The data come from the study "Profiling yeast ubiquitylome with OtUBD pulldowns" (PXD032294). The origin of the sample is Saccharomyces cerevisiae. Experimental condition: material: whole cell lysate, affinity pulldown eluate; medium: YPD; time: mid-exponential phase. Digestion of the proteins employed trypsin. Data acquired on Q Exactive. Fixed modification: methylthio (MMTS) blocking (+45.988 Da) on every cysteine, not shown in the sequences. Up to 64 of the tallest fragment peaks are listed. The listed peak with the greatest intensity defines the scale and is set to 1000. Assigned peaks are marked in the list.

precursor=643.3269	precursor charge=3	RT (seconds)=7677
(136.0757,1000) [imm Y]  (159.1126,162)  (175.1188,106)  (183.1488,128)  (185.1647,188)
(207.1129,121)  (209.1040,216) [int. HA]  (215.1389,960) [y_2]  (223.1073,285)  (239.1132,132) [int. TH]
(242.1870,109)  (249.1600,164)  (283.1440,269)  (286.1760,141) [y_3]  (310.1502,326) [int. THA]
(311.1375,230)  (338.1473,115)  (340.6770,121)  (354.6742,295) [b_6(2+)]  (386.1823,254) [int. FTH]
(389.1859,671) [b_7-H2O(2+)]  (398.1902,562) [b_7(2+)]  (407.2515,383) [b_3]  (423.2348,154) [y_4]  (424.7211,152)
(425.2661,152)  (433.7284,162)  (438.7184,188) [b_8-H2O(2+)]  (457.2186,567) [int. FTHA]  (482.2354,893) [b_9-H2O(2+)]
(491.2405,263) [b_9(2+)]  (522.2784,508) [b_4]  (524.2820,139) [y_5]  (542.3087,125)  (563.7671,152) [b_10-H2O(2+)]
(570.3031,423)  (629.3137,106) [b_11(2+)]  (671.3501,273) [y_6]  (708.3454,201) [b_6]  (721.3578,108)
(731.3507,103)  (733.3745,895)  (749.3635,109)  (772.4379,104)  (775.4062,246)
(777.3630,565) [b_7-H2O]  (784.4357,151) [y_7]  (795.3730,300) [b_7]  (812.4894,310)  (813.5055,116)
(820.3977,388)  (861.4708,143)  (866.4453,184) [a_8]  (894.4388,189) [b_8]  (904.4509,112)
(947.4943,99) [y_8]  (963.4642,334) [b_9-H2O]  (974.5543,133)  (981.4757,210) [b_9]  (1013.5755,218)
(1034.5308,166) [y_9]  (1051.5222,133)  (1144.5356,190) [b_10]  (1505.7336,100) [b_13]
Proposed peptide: RLHN(deam)GESVSYLFTHAPV
Probability correct: 99%
Other candidates: n/a
Modified residues: deamidation on N4 | Formula: C87H130N24O26 | Precursor mass error: +0.0 ppm | Matched intensity: 64% | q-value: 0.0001 | Measured neutral mass: 1926.959 Da | Order taken from the database: R1-H3, G5-E6, P16-V17